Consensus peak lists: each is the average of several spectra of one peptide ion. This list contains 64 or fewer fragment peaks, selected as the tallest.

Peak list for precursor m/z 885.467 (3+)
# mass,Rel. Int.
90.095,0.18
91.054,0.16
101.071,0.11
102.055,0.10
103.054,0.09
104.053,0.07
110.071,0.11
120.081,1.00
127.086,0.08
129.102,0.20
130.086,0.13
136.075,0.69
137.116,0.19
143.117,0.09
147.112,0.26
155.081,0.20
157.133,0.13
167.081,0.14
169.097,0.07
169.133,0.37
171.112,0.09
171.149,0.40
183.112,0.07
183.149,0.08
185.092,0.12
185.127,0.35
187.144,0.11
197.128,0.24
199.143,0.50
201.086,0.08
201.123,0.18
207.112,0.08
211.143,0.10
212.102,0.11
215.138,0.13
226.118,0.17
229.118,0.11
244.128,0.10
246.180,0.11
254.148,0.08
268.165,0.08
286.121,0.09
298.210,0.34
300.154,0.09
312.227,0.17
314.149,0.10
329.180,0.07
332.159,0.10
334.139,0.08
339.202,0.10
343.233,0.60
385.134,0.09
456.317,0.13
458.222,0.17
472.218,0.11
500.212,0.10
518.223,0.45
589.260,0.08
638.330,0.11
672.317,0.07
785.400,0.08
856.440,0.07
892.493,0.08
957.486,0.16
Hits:
1. VVIAPSFADIFYGNSFNN[Deamidated]QLLPVK: very low
2. VVIAPSFADIFYGNSFN[Deamidated]NQLLPVK: very low
3. VVIAPSFADIFYGN[Deamidated]SFNNQLLPVK: very low
Protein: 3-isopropylmalate dehydratase small subunit (leuD, P30126)
Protein positions: 100-123
Species: Escherichia coli
Identified fragments (best match): 147.112 [y1] | 246.180 [y2] | 343.233 [y3] | 456.317 [y4] | 199.143 [b2] | 312.227 [b3] | 129.102 [y1-18] | 130.086 [y1-17] | 171.149 [a2] | 300.154 [ADI internal] | 314.149 [PSF-18 internal] | 332.159 [PSF internal] | 334.139 [FAD internal] | 518.223 [PSFAD internal] | 101.071 [imm Q] | 120.081 [imm F] | 136.075 [imm Y]

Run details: The sample originates from Escherichia coli. Precursor fragmentation: HCD.